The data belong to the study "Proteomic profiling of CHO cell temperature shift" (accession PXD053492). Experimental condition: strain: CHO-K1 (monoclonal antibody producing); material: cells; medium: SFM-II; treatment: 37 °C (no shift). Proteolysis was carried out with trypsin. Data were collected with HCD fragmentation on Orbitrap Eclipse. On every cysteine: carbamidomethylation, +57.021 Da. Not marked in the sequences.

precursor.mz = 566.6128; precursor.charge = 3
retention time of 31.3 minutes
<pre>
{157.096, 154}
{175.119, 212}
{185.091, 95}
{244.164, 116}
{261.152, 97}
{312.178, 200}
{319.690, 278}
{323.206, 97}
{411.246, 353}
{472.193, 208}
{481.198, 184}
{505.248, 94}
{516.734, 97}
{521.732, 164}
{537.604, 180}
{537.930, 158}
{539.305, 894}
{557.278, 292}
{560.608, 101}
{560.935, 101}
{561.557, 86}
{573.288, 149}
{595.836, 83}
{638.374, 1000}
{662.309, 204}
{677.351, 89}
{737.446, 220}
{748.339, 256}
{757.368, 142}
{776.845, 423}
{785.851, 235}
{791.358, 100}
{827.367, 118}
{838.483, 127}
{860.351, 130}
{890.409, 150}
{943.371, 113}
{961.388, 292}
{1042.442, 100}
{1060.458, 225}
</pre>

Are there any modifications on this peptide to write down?
No, there is none to report.

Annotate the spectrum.
157.096 a2; 175.119 y1; 185.091 b2; 312.178 y2; 319.690 y5++; 411.246 y3; 472.193 b8-H2O++; 481.198 b8++; 521.732 b9-H2O++; 537.604 y13+++; 539.305 y4; 560.608 prec-H2O+++; 560.935 prec-NH3+++; 638.374 y5; 677.351 y11++; 737.446 y6; 757.368 y12++; 838.483 y7; 860.351 b7; 943.371 b8-H2O; 961.388 b8; 1042.442 b9-H2O; 1060.458 b9

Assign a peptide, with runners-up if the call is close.
1. SPCKEEETVVQVHR (99%)